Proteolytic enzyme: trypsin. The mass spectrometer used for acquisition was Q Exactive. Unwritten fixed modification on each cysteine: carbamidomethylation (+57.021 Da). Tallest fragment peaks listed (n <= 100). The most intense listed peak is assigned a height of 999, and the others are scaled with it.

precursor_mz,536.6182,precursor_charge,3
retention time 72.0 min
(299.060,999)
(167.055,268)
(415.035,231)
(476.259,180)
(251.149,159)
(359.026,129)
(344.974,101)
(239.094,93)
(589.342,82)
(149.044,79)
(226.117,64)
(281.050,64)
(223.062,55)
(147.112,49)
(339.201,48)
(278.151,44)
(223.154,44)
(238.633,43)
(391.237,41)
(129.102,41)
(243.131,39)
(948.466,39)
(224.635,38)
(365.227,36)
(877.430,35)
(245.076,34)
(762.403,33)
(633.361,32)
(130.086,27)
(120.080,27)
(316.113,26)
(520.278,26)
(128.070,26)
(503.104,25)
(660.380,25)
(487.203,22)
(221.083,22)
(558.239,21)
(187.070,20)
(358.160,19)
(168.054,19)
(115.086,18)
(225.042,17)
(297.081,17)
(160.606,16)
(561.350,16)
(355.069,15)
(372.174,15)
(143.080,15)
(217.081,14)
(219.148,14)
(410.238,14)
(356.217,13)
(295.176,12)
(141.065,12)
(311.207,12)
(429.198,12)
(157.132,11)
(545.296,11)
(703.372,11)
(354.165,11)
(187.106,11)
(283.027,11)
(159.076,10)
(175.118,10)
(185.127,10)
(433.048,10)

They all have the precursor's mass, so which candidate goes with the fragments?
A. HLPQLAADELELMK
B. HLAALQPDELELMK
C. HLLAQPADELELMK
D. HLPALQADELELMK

(A)
In terms of matched b and y ions, the counts are 14 for A, 8 for B, 10 for C and 10 for D.

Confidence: 99%
Fragment ions:
m/z 129.102: y1-H2O+
m/z 130.086: y1-NH3+
m/z 147.112: y1+
m/z 223.154: a2+
m/z 238.633: b4++
m/z 251.149: b2+
m/z 278.151: y2+
m/z 295.176: b5++
m/z 316.113: ADE internal
m/z 339.201: LPQ internal
m/z 354.165: ELE-H2O internal
m/z 356.217: LEL internal
m/z 358.160: DEL internal
m/z 372.174: ELE internal
m/z 391.237: y3+
m/z 410.238: PQLA internal
m/z 429.198: ADEL internal
m/z 476.259: b4+
m/z 487.203: DELE internal
m/z 520.278: y4+
m/z 561.350: a5+
m/z 589.342: b5+
m/z 633.361: y5+
m/z 660.380: b6+
m/z 762.403: y6+
m/z 877.430: y7+
m/z 948.466: y8+